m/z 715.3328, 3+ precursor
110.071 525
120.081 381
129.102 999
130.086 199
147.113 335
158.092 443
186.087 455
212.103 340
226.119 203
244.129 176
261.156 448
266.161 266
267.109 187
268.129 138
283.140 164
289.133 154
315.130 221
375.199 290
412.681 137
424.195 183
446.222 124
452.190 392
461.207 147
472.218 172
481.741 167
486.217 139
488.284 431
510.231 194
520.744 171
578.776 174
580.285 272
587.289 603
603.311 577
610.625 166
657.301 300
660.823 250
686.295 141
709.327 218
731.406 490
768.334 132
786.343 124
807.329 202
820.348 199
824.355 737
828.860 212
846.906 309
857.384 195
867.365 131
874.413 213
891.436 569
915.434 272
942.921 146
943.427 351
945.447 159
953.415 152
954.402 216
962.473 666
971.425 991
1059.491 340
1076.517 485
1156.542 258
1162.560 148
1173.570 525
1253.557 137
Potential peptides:
1) NAEHKEDFPNAC(cam)KDLNNK [99%]
PTMs: carbamidomethylation on C12
Chemical formula: C89H138N28O32S
Monoisotopic mass: 2142.9753 Da
Error: +0.6 ppm
Explained intensity: 90%
Interpreted peaks: y(1)-H2O at 129.10; b(8) at 971.43; b(7) at 824.36; y(8) at 962.47; y(10)^2 at 587.29; y(5) at 603.31; y(7) at 891.44; immonium H at 110.07; y(10) at 1173.57; y(6) at 731.41; y(9) at 1076.52; b(2) at 186.09; y(2) at 261.16; a(2) at 158.09; y(4) at 488.28; b(4) at 452.19; immonium F at 120.08; a(8) at 943.43; y(9)-NH3 at 1059.49; PN internal at 212.10; y(1) at 147.11; y(14)^2 at 846.91; y(3) at 375.20; y(15)^2 at 915.43; b(5) at 580.29; HK internal at 266.16; y(10)-NH3 at 1156.54; y(11)^2 at 660.82; b(3) at 315.13; b(6) at 709.33; b(8)-NH3 at 954.40; y(7)-NH3 at 874.41; b(14)^2 at 828.86; b(7)-NH3 at 807.33; y(1)-NH3 at 130.09; b(14)-NH3^2 at 820.35; HKED internal at 510.23; EH internal at 267.11; a(4) at 424.20; y(2)-NH3 at 244.13; y(10)-NH3^2 at 578.78; y(8)^2 at 481.74; y(15)^3 at 610.63; PNA internal at 283.14; y(8)-NH3 at 945.45; C(cam)K internal at 289.13; b(8)-H2O at 953.42; PNAC(cam)KD internal at 686.30; b(8)^2 at 486.22; b(7)^2 at 412.68; b(11) at 1253.56; y(7)^2 at 446.22

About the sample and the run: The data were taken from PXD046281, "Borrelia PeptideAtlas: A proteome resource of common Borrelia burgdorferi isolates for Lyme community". The sample was taken from Borreliella burgdorferi.